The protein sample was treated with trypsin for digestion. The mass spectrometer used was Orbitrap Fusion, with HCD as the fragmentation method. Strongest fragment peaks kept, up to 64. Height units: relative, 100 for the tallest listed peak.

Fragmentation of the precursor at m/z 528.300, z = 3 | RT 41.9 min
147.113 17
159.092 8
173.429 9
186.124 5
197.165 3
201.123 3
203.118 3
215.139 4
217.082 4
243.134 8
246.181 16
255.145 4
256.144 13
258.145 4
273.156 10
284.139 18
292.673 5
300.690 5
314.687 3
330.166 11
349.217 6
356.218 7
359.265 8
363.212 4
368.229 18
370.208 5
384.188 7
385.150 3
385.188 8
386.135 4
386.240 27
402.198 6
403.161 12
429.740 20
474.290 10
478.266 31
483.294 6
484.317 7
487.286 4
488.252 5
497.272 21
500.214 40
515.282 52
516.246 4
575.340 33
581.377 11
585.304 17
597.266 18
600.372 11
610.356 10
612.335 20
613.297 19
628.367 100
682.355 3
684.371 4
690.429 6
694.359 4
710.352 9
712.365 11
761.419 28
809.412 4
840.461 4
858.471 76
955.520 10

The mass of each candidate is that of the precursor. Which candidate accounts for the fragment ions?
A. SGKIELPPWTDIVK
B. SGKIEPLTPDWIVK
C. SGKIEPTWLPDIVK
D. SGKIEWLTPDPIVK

A: SGKIELPPWTDIVK.

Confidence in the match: very strong
What each peak is: [(147.113, "y1"), (159.092, "Imm-W"), (186.124, "int(GK)"), (215.139, "int(IE-CO)"), (217.082, "int(TD)"), (243.134, "int(IE)"), (246.181, "y2"), (255.145, "b3-H2O"), (256.144, "int(PW-CO)"), (258.145, "b5^2"), (273.156, "b3"), (284.139, "int(PW)"), (314.687, "b6^2"), (330.166, "int(TDI)"), (356.218, "int(IEL)"), (359.265, "y3"), (363.212, "b7^2"), (368.229, "b4-H2O"), (385.150, "int(WTD-H2O)"), (385.188, "int(PWT)"), (386.240, "b4"), (403.161, "int(WTD)"), (429.740, "y7^2"), (474.290, "y4"), (478.266, "y8^2"), (484.317, "int(KIEL)"), (487.286, "a5"), (497.272, "b5-H2O"), (500.214, "int(PWTD)"), (515.282, "b5"), (516.246, "int(WTDI)"), (575.340, "y5"), (597.266, "int(PPWTD)"), (600.372, "a6"), (610.356, "b6-H2O"), (613.297, "int(PWTDI)"), (628.367, "b6"), (710.352, "int(PPWTDI)"), (712.365, "int(PWTDIV)"), (761.419, "y6"), (840.461, "y7-H2O"), (858.471, "y7"), (955.520, "y8")]